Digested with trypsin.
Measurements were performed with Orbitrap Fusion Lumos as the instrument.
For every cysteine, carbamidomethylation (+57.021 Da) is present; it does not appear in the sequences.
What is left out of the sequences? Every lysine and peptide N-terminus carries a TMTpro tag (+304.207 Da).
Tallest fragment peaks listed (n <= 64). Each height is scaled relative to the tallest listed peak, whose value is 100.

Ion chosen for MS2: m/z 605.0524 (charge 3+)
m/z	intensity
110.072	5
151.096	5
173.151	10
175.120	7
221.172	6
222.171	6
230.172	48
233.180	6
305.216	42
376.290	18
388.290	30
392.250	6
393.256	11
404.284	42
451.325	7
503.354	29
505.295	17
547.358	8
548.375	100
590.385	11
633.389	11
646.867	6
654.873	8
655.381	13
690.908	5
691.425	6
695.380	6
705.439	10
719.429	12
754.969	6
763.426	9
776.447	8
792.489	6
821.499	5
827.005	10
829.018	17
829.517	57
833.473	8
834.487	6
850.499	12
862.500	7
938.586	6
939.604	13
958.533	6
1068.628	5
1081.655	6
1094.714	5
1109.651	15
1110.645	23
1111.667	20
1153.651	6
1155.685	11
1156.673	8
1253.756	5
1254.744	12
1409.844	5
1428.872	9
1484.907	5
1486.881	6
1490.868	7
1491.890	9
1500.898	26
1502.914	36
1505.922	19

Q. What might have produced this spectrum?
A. VVSEGGKPK
Probability correct: 99%

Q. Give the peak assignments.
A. 305.216 [tag ion] | 376.290 [a1] | 404.284 [b1] | 451.325 [y1] | 503.354 [b2] | 547.358 [int. GGK] | 548.375 [y2] | 590.385 [b3] | 633.389 [b7^2] | 705.439 [y8^2] | 719.429 [b4] | 776.447 [b5] | 833.473 [b6] | 1094.714 [y5] | 1409.844 [y8]